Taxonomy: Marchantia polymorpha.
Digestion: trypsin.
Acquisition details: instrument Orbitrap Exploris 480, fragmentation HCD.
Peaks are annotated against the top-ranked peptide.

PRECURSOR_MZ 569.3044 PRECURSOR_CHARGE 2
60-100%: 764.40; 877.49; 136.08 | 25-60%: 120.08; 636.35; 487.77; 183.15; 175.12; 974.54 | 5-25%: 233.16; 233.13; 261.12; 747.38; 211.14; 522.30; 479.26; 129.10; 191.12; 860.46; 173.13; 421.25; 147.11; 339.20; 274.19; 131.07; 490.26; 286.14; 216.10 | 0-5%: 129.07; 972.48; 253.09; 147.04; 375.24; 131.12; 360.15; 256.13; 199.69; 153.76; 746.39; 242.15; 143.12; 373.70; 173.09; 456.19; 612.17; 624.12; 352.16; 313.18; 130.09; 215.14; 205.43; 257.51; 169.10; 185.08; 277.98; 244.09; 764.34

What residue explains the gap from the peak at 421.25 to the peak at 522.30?
For a gap of 101.05, the match is threonine (T), with residue mass 101.05.

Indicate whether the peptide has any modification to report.
No, none.

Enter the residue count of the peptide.
A total of 9 residues.

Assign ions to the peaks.
175.12 is y1 | 274.19 is y2 | 421.25 is y3 | 522.30 is y4 | 636.35 is y5 | 764.40 is y6 | 877.49 is y7 | 974.54 is y8 | 487.77 is y8(2+) | 261.12 is b2 | 746.39 is y6-18 | 747.38 is y6-17 | 373.70 is y6-18(2+) | 860.46 is y7-17 | 479.26 is y8-17(2+) | 233.13 is a2 | 183.15 is internal-PL-28 | 211.14 is internal-PL | 216.10 is internal-NT | 242.15 is internal-LQ | 339.20 is internal-PLQ | 120.08 is imm F | 136.08 is imm Y

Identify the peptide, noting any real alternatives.
YPLQNTFVR
Reliability: 99%
Also possible: none

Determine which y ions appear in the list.
y1, y2, y3, y4, y5, y6, y7 and y8.